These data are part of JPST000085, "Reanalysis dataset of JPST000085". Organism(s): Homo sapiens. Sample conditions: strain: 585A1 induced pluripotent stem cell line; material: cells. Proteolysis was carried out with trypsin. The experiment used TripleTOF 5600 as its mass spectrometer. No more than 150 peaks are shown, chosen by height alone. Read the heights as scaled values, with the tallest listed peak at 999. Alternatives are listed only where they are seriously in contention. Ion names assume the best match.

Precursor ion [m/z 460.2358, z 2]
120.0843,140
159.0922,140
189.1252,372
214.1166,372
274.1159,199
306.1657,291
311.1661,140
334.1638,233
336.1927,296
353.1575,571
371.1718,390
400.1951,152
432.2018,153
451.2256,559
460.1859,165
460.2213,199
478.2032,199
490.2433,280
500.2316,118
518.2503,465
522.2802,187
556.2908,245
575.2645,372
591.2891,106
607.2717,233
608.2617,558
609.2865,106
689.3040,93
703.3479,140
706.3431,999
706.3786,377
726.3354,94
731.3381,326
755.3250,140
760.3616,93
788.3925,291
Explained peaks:
y2+	189.1252
y3+	336.1927
y4+	522.2802
y5+	609.2865
y6+	706.3431
b3+	214.1166
b4+	311.1661
b7+	731.3381
y5-H2O+	591.2891
a7+	703.3479
p-H2O++	451.2256
internal SWFG	478.2032
imm W	159.0922
Best hit: GGVPSWFGL - high
PTMs: none
Monoisotopic mass: 918.4600 Da
Precursor mass error: -3.2 ppm
Share of listed intensity explained: 40%
Bond coverage: 5 of 8
Precursor neutral mass: 918.457 Da
Order not shown by the fragments: G1-V3, G8-L9